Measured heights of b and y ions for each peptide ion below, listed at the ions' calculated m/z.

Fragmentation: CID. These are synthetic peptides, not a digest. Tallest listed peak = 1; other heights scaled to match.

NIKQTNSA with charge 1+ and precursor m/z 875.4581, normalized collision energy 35
(356.229 0.090) "b3"
(392.178 0.020) "y4"
(484.288 0.540) "b4"
(520.236 0.220) "y5"
(585.336 0.180) "b5"
(648.331 1.000) "y6"
(699.378 0.520) "b6"
(761.415 0.140) "y7"
(786.410 0.240) "b7"

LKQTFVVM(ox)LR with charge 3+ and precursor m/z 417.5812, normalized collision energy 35
(175.119 0.040) "y1"
(185.626 0.020) "b3(2+)"
(218.123 0.020) "y3(2+)"
(236.150 0.010) "b4(2+)"
(242.186 0.050) "b2"
(267.657 0.400) "y4(2+)"
(288.203 0.190) "y2"
(309.684 0.240) "b5(2+)"
(317.191 0.340) "y5(2+)"
(359.218 0.580) "b6(2+)"
(370.245 0.030) "b3"
(390.725 0.140) "y6(2+)"
(408.753 0.340) "b7(2+)"
(435.238 0.400) "y3"
(441.249 0.020) "y7(2+)"
(471.293 0.070) "b4"
(482.270 0.070) "b8(2+)"
(505.279 0.090) "y8(2+)"
(534.307 1.000) "y4"
(538.812 0.020) "b9(2+)"
(569.326 0.120) "y9(2+)"
(618.361 0.230) "b5"
(633.375 0.490) "y5"
(717.429 0.190) "b6"

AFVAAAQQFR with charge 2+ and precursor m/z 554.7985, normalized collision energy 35
(175.119 0.088) "y1"
(219.113 0.300) "b2"
(318.181 0.638) "b3"
(322.187 0.488) "y2"
(360.693 0.038) "y6(2+)"
(389.218 0.312) "b4"
(396.212 0.050) "y7(2+)"
(445.746 0.862) "y8(2+)"
(450.246 0.387) "y3"
(460.255 0.600) "b5"
(519.280 0.125) "y9(2+)"
(531.293 0.462) "b6"
(578.305 0.900) "y4"
(649.342 1.000) "y5"
(659.351 0.275) "b7"
(720.379 0.825) "y6"
(787.410 0.400) "b8"
(791.416 0.888) "y7"
(890.484 0.262) "y8"
(934.478 0.312) "b9"